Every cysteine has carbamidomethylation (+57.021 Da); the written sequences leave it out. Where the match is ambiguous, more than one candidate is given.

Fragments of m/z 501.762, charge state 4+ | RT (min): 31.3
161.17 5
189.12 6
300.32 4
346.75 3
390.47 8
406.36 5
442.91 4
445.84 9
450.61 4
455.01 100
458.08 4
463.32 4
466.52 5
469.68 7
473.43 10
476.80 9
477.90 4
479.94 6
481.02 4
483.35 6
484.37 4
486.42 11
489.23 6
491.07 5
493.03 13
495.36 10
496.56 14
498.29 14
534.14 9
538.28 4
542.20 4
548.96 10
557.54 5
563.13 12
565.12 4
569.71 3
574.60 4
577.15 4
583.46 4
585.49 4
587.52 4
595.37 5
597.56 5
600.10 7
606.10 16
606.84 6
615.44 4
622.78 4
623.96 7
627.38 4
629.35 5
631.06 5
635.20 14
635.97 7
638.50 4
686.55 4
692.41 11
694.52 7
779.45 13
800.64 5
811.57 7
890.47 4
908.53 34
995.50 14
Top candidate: TSESPSRHVDPPVQRSPK (prob. 99%)
Modified residues: none; Formula: C84H138N28O29; Monoisotopic mass: 2003.0185 Da; Explained intensity: 41%; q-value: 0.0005; From protein: Septin-9 isoform X1 (SEPTIN9, A0A6J0T3T9); Location: 73-90; Taxon: Pogona vitticeps; Measured neutral mass: 2003.019 Da; Order taken from the database: P5-D10, P12-V13, Q14-K18
Peak assignments:
a2 161.17
b2 189.12
y8++ 455.01
y14+++ 534.14
b10++ 548.96
y15+++ 563.13
y16+++ 606.10
y5 615.44
y17+++ 635.20
y14++ 800.64
y7 811.57
y8 908.53

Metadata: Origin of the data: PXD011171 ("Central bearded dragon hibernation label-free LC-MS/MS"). The origin of the sample is Pogona vitticeps. The protein sample was treated with trypsin for digestion. Mass spectrometer used: Orbitrap Fusion Lumos. Expect fragment mass errors of up to 0.5 m/z.